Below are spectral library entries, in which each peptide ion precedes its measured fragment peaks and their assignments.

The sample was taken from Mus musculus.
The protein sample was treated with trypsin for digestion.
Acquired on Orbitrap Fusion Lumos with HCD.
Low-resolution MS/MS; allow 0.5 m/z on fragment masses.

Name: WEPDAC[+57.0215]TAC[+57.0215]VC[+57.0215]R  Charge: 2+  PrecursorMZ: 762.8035
120.1:4.1
129.1:5.2
130.1:10.7
147.1:4.2
159.1:10.0
165.1:4.1
170.1:5.3
175.1:7.6 [y1+]
185.1:7.7
186.1:3.9
187.1:3.8
213.1:16.5
216.1:20.8
217.1:3.1
225.1:7.7
226.1:3.7
243.1:3.1
253.0:4.3
270.1:4.1
271.1:6.6
284.1:12.3
288.2:15.1 [a2+]
289.1:3.0
299.1:12.2
301.1:3.3
315.2:3.6
316.1:19.6 [b2+]
335.1:6.0 [y2+]
395.2:4.4 [b3-H2O+]
416.2:4.5 [y3-H2O+]
434.1:6.8 [y3+]
444.1:7.1
511.1:3.1
550.8:4.5
594.2:12.0 [y4+]
595.1:3.4 [y4+ isotope]
596.2:7.4
597.0:3.4
605.5:100.0 [y10++]
616.2:4.1
665.2:17.5 [y5+]
666.2:5.9 [y5+ isotope]
669.0:3.5
692.3:3.0
744.3:7.6
745.4:9.9
746.4:3.0
747.2:3.4
751.5:14.1
754.3:4.4
758.4:4.0
766.2:28.0 [y6+]
767.3:10.7 [y6+ isotope]
807.7:6.6
820.4:6.4
864.8:7.0
865.6:5.7
870.4:4.0
926.3:23.0 [y7+]
927.4:9.5 [y7+ isotope]
997.3:17.5 [y8+]
998.3:6.0 [y8+ isotope]
1209.4:11.7 [y10+]
1210.5:6.3 [y10+ isotope]
Confidence: near certain

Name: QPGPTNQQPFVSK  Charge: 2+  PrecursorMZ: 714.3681
129.1:15.0 [y1-H2O+]
147.1:13.2 [y1+]
155.0:4.7
171.1:4.6
175.1:5.3
208.2:9.1 [b2-H2O+]
209.1:5.2
216.1:6.9 [y2-H2O+]
217.1:5.7
226.1:5.0 [b2+]
228.2:7.8
230.1:4.6
234.1:31.4 [y2+]
238.1:6.5
245.1:6.2
256.2:4.5
333.2:9.0 [y3+]
370.1:5.1
371.1:4.9
390.2:5.2
417.2:6.0 [y7++]
446.1:7.4
464.1:6.5
465.5:5.6
480.1:7.2 [y4+]
490.2:4.6
491.1:7.8
498.4:6.8
515.4:7.9
549.3:6.6
552.0:6.9
559.6:5.6
573.3:7.9 [y10++]
577.3:35.8 [y5+]
578.3:11.0 [y5+ isotope]
590.9:5.3
592.3:9.4
593.2:16.1
601.6:5.1
620.3:8.0
626.2:5.1
650.5:13.5 [y12++]
670.4:4.5
675.2:4.6
681.7:7.4
682.5:10.1
683.4:5.1
687.3:6.4 [y6-H2O+]
688.3:10.0 [y6-NH3+]
689.2:8.8
696.3:13.4
697.2:10.1
705.5:100.0
706.3:15.1
738.7:6.1
792.2:4.9
799.3:4.5
816.3:6.6
817.3:6.7
833.4:20.3 [y7+ or b8-H2O+]
834.3:12.0
862.6:5.8
947.4:5.0 [y8+]
948.5:4.4 [b9+]
Confidence: near certain

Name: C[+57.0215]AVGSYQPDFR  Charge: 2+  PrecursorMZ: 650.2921
122.2:55.0
129.1:24.6
133.1:16.9 [a1+]
136.1:15.5 [Y immonium]
141.1:17.9
147.1:15.6
149.1:10.8
175.1:14.5 [y1+]
187.1:15.0
199.1:38.7
201.1:11.2
204.1:67.2 [a2+]
221.1:12.8
227.1:34.8
232.1:81.9 [b2+]
233.1:11.9
303.1:18.5 [a3+]
314.1:12.2
322.2:69.5 [y2+]
323.1:11.9
331.1:44.5 [b3+]
332.1:12.6
341.0:31.6
342.1:46.8
355.0:28.4
359.0:37.5
401.1:12.2
411.1:10.4
429.1:50.4
472.1:16.1
500.1:13.0
517.3:12.5
518.1:15.9
519.0:10.9
534.2:43.5 [y4+]
535.2:27.0
551.2:15.2
559.0:10.6
569.1:13.9
587.2:13.7
618.8:13.1
632.2:20.0
633.3:29.5
641.9:50.4
642.8:11.7
662.3:14.9 [y5+]
663.2:11.4
714.3:100.0
715.4:34.0
744.6:10.6
801.4:62.0
802.3:30.2
825.3:22.7 [y6+]
826.4:17.3
872.4:30.2
873.4:13.3
912.4:23.4 [y7+]
913.4:16.2 [y7+ isotope]
959.4:29.2
960.4:12.0
969.4:75.7 [y8+]
970.4:53.8 [y8+ isotope]
971.4:26.0
1068.5:11.3 [y9+]
Confidence: near certain